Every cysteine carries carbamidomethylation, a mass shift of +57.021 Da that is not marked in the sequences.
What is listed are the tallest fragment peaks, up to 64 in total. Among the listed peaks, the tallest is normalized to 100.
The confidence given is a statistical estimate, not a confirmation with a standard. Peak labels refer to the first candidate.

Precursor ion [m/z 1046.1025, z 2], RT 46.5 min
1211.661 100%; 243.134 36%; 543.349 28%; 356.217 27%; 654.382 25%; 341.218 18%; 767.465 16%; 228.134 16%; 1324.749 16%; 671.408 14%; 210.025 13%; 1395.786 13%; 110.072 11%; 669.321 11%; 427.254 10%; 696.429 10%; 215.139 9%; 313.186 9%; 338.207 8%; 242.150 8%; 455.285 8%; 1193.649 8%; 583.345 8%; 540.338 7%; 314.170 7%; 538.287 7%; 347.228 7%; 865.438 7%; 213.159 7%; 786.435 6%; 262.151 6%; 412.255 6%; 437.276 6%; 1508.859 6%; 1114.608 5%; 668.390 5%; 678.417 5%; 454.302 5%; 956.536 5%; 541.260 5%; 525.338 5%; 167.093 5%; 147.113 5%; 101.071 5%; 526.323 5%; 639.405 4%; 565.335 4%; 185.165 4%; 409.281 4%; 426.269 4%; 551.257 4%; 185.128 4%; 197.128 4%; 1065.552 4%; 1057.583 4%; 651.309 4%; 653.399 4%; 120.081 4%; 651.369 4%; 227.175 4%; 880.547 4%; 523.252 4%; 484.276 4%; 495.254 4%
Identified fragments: y_1 at 147.113, y_3 at 347.228, y_5 at 543.349, y_6 at 671.408, y_7 at 786.435, y_9 at 956.536, y_10 at 1057.583, y_11 at 1114.608, y_12 at 1211.661, y_13 at 1324.749, y_14 at 1395.786, y_15 at 1508.859, b_2 at 243.134, b_3 at 356.217, b_4 at 455.285, b_5 at 583.345, b_6 at 696.429, b_7 at 767.465, b_8 at 880.547, y_5-H2O at 525.338, y_5-NH3 at 526.323, y_6-H2O at 653.399, y_6-NH3 at 654.382, y_12-H2O at 1193.649, b_3-H2O at 338.207, b_4-H2O at 437.276, b_5-H2O at 565.335, b_6-H2O at 678.417, a_2 at 215.139, int. LA at 185.128, int. IV-CO at 185.165, int. PV at 197.128, int. IV at 213.159, int. LI at 227.175, int. VQ at 228.134, int. QL at 242.150, int. QLA at 313.186, int. IVQ at 341.218, int. VQLA at 412.255, int. QLAL at 426.269, int. LIVQ at 454.302, int. PGTGID at 541.260, immonium Q at 101.071
Leading candidate: ELIVQLALPGTGIDQPVSLK (0.99)
Modifications: none; Bond coverage: 15 of 19; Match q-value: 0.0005; Neutral mass: 2090.190 Da; Residues whose order the peaks leave open: E1-L2, G12-I13, P16-V17, S18-L19

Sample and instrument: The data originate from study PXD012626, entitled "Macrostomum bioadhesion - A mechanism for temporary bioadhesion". Source organism: Macrostomum lignano. Experimental condition: strain: DV1; material: adhesive footprints. For digestion, trypsin was used. Instrument: Q Exactive, HCD.